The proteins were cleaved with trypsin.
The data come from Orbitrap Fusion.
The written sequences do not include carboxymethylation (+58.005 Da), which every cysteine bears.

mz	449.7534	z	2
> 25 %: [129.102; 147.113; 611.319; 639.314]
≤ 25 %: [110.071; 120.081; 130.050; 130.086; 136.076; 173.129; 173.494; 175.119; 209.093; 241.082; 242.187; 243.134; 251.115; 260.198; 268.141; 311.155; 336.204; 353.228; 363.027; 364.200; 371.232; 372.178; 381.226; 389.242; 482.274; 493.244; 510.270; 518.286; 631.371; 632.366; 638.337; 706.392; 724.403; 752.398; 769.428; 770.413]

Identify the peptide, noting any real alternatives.
(pyro)-QRLEELK, probability 99%

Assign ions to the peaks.
y(1)-H2O at 129.102, y(1)-NH3 at 130.086, y(1) at 147.113, y(2)-H2O at 242.187, LE internal at 243.134, b(2)-NH3 at 251.115, y(2) at 260.198, b(2) at 268.141, b(5)-H2O^2 at 311.155, a(3) at 353.228, b(3)-NH3 at 364.200, y(3)-H2O at 371.232, LEE internal at 372.178, b(3) at 381.226, y(3) at 389.242, a(4) at 482.274, b(4)-NH3 at 493.244, b(4) at 510.270, y(4) at 518.286, a(5) at 611.319, y(5) at 631.371, b(5) at 639.314, a(6) at 724.403, b(6) at 752.398

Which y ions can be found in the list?
y1, y2, y3, y4 and y5.

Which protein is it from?
Coiled-coil domain-containing protein 148 (CCDC148, Q8NFR7), residues 438 to 444; the same sequence is also encoded elsewhere (other genes: 2).